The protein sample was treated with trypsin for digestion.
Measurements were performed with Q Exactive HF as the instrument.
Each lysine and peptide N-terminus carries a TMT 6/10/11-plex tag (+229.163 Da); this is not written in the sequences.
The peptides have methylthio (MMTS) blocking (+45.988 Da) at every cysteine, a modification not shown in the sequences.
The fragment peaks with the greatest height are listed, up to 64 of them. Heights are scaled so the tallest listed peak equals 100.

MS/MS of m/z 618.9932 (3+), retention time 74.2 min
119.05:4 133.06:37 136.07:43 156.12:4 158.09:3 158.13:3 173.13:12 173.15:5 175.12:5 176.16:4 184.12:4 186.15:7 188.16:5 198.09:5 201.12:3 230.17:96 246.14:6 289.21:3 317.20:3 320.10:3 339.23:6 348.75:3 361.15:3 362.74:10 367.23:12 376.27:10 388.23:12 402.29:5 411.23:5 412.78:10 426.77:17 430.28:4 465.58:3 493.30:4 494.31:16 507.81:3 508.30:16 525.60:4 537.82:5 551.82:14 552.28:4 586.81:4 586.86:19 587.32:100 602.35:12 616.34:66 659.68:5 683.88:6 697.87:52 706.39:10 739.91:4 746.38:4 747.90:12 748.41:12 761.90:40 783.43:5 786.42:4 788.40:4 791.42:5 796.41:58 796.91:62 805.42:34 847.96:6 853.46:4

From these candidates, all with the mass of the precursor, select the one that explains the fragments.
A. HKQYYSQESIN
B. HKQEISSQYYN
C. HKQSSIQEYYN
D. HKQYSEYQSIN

Answer: D, HKQYSEYQSIN.

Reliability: 99%
Identified fragments:
- 133.06: y1 +N
- 246.14: y2 +I
- 367.23: b1 +H
- 184.12: b1 2+
- 362.74: b2 2+ +K
- 426.77: b3 2+ +Q
- 508.30: b4 2+ +Y
- 551.82: b5 2+ +S
- 616.34: b6 2+ +E
- 697.87: b7 2+ +Y
- 761.90: b8 2+ +Q
- 805.42: b9 2+ +S
- 796.41: b9-H2O 2+
- 339.23: a1
- 173.13: SI-CO internal
- 201.12: SI internal
- 136.07: imm(Y)
- 230.17: cleaved tag
- 796.91: b9-H2O 2+ iso1